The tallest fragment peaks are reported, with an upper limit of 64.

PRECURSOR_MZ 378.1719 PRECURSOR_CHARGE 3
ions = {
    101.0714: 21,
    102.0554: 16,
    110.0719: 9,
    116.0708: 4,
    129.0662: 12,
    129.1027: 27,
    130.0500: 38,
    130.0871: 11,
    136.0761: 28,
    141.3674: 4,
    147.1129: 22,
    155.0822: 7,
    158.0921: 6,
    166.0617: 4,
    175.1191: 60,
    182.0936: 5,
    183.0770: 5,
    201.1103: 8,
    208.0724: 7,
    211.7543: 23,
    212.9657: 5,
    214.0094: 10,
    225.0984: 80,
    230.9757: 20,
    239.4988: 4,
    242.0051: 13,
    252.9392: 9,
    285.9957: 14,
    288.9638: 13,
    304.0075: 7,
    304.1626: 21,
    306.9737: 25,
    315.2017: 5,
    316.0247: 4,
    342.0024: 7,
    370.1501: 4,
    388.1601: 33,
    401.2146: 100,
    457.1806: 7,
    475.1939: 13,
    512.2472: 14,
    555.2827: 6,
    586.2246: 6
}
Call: SHYSEQPER, probability 99%
Mods: none | Elemental formula: C47H69N15O18 | Calculated monoisotopic mass: 1131.4945 Da | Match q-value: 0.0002 | Neutral mass: 1131.494 Da
Fragment annotation:
- 175.1191: y(1)
- 304.1626: y(2)
- 401.2146: y(3)
- 201.1103: y(3)(2+)
- 225.0984: b(2)
- 388.1601: b(3)
- 475.1939: b(4)
- 158.0921: y(1)-17
- 512.2472: y(4)-17
- 370.1501: b(3)-18
- 457.1806: b(4)-18
- 586.2246: b(5)-18
- 101.0714: imm Q
- 102.0554: imm E
- 110.0719: imm H
- 136.0761: imm Y

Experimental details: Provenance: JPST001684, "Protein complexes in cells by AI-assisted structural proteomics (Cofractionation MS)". Sample: Bacillus subtilis subsp. subtilis str. 168. Conditions of this sample: strain: 168. Digestion protease: trypsin. What were the spectra measured on? Q Exactive.